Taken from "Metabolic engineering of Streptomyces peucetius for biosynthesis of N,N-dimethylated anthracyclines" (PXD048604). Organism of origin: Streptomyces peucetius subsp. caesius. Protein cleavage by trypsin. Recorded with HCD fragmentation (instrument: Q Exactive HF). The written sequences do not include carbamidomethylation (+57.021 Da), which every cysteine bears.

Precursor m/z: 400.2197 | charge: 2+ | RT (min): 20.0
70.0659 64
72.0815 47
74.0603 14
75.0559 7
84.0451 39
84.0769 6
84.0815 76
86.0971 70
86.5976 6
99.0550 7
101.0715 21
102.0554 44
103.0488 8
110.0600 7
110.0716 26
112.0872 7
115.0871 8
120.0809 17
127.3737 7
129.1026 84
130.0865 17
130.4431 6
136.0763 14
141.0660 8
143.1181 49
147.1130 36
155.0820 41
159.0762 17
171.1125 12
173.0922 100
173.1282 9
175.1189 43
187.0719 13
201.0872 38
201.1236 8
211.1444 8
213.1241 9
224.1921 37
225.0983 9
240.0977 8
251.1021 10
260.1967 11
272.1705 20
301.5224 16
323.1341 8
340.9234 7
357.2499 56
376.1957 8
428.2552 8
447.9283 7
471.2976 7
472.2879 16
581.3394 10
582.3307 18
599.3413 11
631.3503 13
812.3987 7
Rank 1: AEQNPLK (confidence 0.99)
Modified residues: none
Precursor mass error: +1.6 ppm
Intensity explained: 53%
Cleavages seen: 5 of 6
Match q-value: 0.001
Order taken from the database: A1-E2
Annotated peaks:
70.0659 64 immonium P
72.0815 47 n/a
74.0603 14 n/a
75.0559 7 n/a
84.0451 39 immonium E-18
84.0769 6 n/a
84.0815 76 immonium K-17
86.0971 70 immonium L/I
86.5976 6 n/a
99.0550 7 n/a
101.0715 21 immonium Q
102.0554 44 immonium E
103.0488 8 n/a
110.0600 7 n/a
110.0716 26 n/a
112.0872 7 n/a
115.0871 8 n/a
120.0809 17 n/a
127.3737 7 n/a
129.1026 84 y1-18
130.0865 17 y1-17
130.4431 6 n/a
136.0763 14 n/a
141.0660 8 n/a
143.1181 49 n/a
147.1130 36 y1
155.0820 41 n/a
159.0762 17 n/a
171.1125 12 n/a
173.0922 100 a2
173.1282 9 n/a
175.1189 43 n/a
187.0719 13 n/a
201.0872 38 b2
201.1236 8 n/a
211.1444 8 n/a
213.1241 9 n/a
224.1921 37 n/a
225.0983 9 n/a
240.0977 8 n/a
251.1021 10 n/a
260.1967 11 y2
272.1705 20 n/a
301.5224 16 n/a
323.1341 8 n/a
340.9234 7 n/a
357.2499 56 y3
376.1957 8 n/a
428.2552 8 n/a
447.9283 7 n/a
471.2976 7 y4
472.2879 16 n/a
581.3394 10 n/a
582.3307 18 y5-17
599.3413 11 n/a
631.3503 13 n/a
812.3987 7 n/a